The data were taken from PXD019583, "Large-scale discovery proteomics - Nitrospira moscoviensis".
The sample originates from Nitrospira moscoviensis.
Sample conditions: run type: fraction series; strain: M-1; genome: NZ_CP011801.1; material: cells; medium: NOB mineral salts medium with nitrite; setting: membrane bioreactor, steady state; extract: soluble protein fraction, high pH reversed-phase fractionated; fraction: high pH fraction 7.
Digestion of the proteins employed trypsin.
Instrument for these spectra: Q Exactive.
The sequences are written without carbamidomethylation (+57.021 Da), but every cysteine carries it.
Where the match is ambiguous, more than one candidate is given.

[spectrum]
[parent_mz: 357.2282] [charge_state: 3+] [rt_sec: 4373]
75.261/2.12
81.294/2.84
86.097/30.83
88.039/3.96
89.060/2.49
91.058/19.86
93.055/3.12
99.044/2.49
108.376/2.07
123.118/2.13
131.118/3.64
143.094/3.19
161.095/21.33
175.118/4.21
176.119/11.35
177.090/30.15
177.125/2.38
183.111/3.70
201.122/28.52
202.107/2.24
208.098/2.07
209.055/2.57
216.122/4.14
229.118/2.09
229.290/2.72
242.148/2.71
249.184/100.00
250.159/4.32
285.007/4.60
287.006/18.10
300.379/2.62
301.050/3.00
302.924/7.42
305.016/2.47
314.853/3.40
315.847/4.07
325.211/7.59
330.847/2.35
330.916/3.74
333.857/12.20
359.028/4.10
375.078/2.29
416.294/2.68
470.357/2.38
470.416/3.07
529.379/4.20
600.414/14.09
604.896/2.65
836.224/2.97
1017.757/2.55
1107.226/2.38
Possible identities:
* DLLQALLKR	99%
Formula: C48H88N14O13
Theoretical neutral mass: 1068.6655 Da
Error: -2.6 ppm
Protein: Putative Guanyl-specific ribonuclease Sa3 (NITMOv2_4608, A0A0K2GJ64)
Protein positions: 63-71
Protein's organism: Nitrospira moscoviensis
Observed mass: 1068.663 Da
Residues the ladder does not order: D1-L2, L3-Q4, L7-K8
Fragment matches: 86.097 [imm L/I], 201.122 [a2], 600.414 [y5], 175.118 [y1], 529.379 [y4], 88.039 [a1], 416.294 [y3], 229.118 [b2]